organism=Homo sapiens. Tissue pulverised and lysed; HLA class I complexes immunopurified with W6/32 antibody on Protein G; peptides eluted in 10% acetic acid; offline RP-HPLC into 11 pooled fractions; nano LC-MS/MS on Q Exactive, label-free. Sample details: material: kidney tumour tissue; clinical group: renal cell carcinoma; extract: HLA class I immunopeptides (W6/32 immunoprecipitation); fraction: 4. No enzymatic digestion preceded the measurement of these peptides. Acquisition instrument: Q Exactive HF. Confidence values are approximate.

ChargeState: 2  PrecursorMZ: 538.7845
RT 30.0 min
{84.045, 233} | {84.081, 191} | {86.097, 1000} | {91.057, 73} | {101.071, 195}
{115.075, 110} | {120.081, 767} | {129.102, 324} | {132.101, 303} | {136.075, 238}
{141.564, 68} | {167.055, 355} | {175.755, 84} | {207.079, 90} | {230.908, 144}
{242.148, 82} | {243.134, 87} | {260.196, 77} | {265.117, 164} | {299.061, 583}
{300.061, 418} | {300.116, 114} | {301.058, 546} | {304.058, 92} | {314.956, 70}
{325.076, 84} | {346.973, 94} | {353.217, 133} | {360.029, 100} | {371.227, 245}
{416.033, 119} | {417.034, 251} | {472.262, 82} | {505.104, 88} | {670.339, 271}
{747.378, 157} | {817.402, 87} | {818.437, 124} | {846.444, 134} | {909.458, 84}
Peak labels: [(132.10, "y(1) +L"), (371.23, "b(3) +KEL"), (670.34, "b(6) +PSD"), (817.40, "b(7) +F"), (242.15, "y(2)-H2O"), (243.13, "y(2)-NH3"), (353.22, "b(3)-H2O"), (84.05, "immonium E-H2O"), (84.08, "immonium K-NH3"), (86.10, "immonium L/I"), (101.07, "immonium Q"), (120.08, "immonium F")]
Proposed peptide: KELPSDFQL
Estimated confidence: 0.98
PTMs: none
Calculated monoisotopic mass: 1075.5550 Da
Precursor error: -0.5 ppm
Matched intensity: 42%
Cleavages seen: 4 of 8
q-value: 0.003
Protein: Dual E2 ubiquitin-conjugating enzyme/E3 ubiquitin-protein ligase BIRC6 (BIRC6, Q9NR09)
Location: 4849-4857
Order not fixed by the main ion series: K1-L3, P4-D6